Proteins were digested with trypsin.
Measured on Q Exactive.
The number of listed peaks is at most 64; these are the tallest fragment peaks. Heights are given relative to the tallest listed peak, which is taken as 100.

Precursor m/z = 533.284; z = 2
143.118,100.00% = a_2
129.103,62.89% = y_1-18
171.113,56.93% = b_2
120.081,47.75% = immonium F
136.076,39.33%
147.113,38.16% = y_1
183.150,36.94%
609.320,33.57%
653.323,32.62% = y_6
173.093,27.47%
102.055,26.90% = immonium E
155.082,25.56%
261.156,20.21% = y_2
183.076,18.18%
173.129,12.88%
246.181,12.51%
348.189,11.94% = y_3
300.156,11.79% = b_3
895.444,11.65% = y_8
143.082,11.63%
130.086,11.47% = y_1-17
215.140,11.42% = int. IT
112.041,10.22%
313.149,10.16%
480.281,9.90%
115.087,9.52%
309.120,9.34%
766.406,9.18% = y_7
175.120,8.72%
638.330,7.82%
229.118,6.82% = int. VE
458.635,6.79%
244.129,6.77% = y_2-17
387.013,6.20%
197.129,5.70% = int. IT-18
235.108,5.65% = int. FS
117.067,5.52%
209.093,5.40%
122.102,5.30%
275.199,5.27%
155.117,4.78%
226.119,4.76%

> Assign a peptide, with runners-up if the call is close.
AVEITGFSNK (high)

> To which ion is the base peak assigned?
The peak at m/z 143.118 is the ion a_2, which here means the first 2 residues (AV), charge 1+, minus CO.

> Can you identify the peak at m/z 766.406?
mz=766.406; ion=y_7; description=the last 7 residues (ITGFSNK), charge 1+

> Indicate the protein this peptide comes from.
Lipoprotein (TPE_1396, S6A3V6, Treponema pedis), residues 49 to 58 (not unique: other genes encoding it, 1).